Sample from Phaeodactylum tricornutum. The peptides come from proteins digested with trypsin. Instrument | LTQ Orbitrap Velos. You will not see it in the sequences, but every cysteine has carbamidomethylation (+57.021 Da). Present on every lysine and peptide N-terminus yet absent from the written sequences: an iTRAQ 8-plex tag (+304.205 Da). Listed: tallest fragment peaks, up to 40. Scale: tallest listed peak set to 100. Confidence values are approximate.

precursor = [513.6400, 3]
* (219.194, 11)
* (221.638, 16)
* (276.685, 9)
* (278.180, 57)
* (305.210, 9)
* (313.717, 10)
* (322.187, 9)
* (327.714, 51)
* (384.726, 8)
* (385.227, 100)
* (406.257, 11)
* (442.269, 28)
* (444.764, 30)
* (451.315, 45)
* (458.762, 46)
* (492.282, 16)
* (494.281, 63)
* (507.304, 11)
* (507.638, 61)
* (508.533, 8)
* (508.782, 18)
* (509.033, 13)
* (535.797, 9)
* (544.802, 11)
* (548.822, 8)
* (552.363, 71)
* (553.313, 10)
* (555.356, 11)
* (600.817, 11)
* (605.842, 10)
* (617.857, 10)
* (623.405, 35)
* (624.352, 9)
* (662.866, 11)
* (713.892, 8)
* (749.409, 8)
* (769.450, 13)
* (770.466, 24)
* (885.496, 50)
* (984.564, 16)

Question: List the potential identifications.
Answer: HLVDFATK
How sure: almost certain

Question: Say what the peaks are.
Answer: 221.638 b1++ | 276.685 y2++ | 278.180 b2++ | 305.210 cleaved tag | 327.714 b3++ | 385.227 b4++ | 442.269 b1+ | 451.315 y1+ | 458.762 b5++ | 494.281 b6++ | 507.638 prec-H2O+++ | 535.797 b7-H2O++ | 544.802 b7++ | 552.363 y2+ | 555.356 b2+ | 623.405 y3+ | 769.450 b4+ | 770.466 y4+ | 885.496 y5+ | 984.564 y6+

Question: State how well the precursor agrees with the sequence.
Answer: Error in ppm: -6.2 (calculated m/z 513.6432).

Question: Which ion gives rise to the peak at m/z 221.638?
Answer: The peak at m/z 221.638 is b1++: the first residue (H), charge 2+.